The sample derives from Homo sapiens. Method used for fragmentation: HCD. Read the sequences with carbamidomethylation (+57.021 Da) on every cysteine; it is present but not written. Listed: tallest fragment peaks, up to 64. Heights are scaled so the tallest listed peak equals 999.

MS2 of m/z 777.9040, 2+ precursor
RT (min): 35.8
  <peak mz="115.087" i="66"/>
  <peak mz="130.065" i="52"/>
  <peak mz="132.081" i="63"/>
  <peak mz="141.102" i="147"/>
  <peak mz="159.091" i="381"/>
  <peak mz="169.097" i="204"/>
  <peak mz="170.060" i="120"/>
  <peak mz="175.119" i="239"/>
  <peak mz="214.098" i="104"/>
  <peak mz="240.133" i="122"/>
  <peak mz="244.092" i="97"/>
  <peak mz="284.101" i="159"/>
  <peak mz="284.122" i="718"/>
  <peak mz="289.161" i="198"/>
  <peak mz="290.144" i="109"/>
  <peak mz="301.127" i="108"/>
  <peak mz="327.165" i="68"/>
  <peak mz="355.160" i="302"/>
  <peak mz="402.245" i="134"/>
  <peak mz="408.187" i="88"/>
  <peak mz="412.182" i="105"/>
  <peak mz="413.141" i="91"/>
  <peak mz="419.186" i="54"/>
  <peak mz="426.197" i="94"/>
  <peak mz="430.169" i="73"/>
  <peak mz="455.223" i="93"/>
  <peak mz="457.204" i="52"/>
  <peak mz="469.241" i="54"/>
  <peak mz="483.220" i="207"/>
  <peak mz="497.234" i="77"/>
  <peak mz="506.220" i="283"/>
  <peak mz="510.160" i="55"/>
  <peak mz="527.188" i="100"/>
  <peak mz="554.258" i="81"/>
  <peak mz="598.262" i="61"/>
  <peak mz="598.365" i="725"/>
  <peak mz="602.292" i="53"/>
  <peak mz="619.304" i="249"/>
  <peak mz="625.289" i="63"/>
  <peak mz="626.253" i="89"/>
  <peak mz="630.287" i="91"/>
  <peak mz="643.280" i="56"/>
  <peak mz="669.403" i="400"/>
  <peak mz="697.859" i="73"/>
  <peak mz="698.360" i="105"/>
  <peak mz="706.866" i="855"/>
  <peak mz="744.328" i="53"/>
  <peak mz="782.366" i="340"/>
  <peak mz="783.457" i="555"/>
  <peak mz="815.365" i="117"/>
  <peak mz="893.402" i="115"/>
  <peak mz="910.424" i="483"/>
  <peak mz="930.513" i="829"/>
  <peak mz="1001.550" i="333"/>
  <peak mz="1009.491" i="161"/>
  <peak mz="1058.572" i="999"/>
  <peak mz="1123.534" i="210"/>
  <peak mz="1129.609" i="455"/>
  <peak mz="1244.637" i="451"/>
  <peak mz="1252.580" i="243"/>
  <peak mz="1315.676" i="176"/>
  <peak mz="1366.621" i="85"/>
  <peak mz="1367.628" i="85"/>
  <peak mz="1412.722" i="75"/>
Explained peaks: y1 at 175.12, y2 at 289.16, y3 at 402.25, y5 at 598.37, y6 at 669.40, y8 at 930.51, y9 at 1001.55, y10 at 1058.57, y11 at 1129.61, y12 at 1244.64, y13 at 1315.68, y14 at 1412.72, y14++ at 706.87, b3 at 240.13, b5 at 426.20, b6 at 497.23, b7 at 554.26, b8 at 625.29, y14-H2O++ at 697.86, y14-NH3++ at 698.36, b5-H2O at 408.19, a2 at 115.09, a6 at 469.24, AP-CO internal at 141.10, AP internal at 169.10, DAG internal at 244.09, PAD internal at 284.12, APAD internal at 355.16, PADAG internal at 412.18, PADAGA internal at 483.22
Peptide candidates:
* AAPADAGAFNAPVINR [99%]
Modifications: none
Calculated mass: 1553.7950 Da
Matched intensity: 63%
Neutral mass: 1553.793 Da
Order not shown by the fragments: F9-N10, P12-V13